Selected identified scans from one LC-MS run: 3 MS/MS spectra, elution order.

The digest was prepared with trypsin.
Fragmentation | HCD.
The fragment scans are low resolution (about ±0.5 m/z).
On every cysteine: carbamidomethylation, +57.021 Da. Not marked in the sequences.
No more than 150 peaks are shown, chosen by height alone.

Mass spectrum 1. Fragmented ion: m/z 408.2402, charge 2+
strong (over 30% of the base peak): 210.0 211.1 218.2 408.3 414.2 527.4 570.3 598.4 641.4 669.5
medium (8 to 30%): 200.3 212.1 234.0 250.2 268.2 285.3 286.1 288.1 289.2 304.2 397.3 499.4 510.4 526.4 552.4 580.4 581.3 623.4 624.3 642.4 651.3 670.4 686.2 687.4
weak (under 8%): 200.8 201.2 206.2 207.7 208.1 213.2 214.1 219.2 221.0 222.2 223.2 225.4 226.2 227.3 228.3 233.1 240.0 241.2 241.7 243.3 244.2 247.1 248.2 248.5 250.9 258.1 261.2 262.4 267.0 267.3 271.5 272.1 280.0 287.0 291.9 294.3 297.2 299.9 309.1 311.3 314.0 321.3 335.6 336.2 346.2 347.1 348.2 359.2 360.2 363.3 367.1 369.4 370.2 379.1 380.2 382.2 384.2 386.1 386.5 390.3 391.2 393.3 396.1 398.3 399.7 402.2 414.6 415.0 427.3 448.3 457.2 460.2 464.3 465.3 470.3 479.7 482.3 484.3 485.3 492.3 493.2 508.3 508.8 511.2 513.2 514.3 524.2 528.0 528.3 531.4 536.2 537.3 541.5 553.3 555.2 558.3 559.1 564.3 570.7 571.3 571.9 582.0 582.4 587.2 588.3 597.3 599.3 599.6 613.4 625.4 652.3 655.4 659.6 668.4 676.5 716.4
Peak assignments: 218.2 -> y(2), 268.2 -> b(2)-NH3, 285.3 -> b(2), 397.3 -> b(3)-NH3, 398.3 -> b(3)-NH3 isotope, 414.2 -> b(3), 510.4 -> b(4)-NH3, 511.2 -> b(4)-NH3 isotope, 527.4 -> b(4), 531.4 -> y(5), 580.4 -> b(5)-H2O, 581.3 -> b(5)-NH3, 598.4 -> b(5), 599.3 -> b(5) isotope, 651.3 -> b(6)-H2O, 669.5 -> b(6), 687.4 -> y(6)
Leading candidate: QREIAAK
Conf.: probable

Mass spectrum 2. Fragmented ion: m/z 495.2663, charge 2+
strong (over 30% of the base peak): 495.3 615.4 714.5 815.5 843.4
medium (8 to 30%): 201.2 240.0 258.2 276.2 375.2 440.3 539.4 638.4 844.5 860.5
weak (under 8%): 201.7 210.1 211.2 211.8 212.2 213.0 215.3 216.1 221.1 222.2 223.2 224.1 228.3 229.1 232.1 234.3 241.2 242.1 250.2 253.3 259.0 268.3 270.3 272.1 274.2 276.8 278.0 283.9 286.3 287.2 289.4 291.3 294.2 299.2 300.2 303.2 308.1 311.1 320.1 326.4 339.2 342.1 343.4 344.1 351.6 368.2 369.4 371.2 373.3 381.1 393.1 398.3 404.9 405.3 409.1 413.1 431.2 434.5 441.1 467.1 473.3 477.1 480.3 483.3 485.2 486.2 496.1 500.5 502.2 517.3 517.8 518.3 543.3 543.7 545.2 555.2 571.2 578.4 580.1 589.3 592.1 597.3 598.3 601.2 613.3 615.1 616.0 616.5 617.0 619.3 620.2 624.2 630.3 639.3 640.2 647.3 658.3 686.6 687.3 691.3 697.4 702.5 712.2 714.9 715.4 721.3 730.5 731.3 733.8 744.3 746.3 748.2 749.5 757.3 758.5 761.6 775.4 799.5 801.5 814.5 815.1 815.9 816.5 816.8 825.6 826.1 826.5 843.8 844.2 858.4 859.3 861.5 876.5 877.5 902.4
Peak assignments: 215.3 -> b(2), 258.2 -> y(2)-H2O, 276.2 -> y(2), 375.2 -> y(3), 500.5 -> b(4), 615.4 -> b(5), 714.5 -> b(6), 843.4 -> b(7), 876.5 -> y(7), 877.5 -> y(7) isotope
Leading candidate: ITREDVEK
Conf.: probable

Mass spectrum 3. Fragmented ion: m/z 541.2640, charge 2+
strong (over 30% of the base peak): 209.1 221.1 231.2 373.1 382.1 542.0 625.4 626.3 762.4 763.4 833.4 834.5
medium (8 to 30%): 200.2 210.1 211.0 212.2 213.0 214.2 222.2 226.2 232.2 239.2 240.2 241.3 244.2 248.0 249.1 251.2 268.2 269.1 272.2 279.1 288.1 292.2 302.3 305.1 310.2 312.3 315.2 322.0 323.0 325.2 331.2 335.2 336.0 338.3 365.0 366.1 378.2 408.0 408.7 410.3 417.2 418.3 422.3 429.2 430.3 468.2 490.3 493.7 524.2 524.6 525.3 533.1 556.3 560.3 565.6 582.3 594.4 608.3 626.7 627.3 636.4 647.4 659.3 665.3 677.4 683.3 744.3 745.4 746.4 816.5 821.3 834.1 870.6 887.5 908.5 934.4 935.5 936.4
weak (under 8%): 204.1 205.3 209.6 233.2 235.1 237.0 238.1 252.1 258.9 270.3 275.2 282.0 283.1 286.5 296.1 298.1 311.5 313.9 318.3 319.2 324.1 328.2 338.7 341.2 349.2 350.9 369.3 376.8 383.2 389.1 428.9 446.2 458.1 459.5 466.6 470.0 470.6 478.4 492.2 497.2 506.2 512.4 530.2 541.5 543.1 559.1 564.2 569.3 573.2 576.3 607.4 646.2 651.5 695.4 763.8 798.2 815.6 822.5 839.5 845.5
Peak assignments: 221.1 -> a(2), 231.2 -> b(2)-H2O, 292.2 -> a(3), 338.3 -> y(2), 382.1 -> y(5)++, 607.4 -> y(4)-H2O, 625.4 -> y(4), 745.4 -> y(5)-NH3, 746.4 -> y(5)-NH3 isotope, 762.4 -> y(5), 816.5 -> y(6)-NH3, 833.4 -> y(6), 934.4 -> y(7)
Leading candidate: FTAHTWYR
Conf.: confident